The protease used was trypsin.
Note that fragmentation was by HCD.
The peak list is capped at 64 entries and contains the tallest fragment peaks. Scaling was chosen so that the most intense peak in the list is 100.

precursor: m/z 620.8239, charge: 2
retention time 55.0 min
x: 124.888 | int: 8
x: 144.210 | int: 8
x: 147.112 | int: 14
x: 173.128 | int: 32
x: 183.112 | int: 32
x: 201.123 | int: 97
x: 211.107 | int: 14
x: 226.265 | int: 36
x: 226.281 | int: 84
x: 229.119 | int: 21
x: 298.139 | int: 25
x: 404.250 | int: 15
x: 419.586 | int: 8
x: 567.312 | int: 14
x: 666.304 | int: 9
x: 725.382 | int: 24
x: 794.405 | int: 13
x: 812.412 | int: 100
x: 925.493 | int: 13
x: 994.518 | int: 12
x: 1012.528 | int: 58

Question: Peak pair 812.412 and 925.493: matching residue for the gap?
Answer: The step is 113.081; leucine or isoleucine (L/I) has residue mass 113.084 and matches it.

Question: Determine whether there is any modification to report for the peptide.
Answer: Nope.

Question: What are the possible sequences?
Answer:
#1 EVSISGTYSAVK (99%)

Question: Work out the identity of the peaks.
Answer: 147.112 is y1+; 404.250 is y4+; 567.312 is y5+; 725.382 is y7+; 812.412 is y8+; 925.493 is y9+; 1012.528 is y10+; 229.119 is b2+; 794.405 is y8-H2O+; 994.518 is y10-H2O+; 211.107 is b2-H2O+; 298.139 is b3-H2O+; 201.123 is a2+

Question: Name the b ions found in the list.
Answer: b2.

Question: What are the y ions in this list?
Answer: y1, y4, y5, y7, y8, y9 and y10.

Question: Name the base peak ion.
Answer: At m/z 812.412: y8+, corresponding to the last 8 residues (SGTYSAVK), charge 1+.

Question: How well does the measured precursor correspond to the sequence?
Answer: m/z (calc) = 620.8246; error = -1.2 ppm.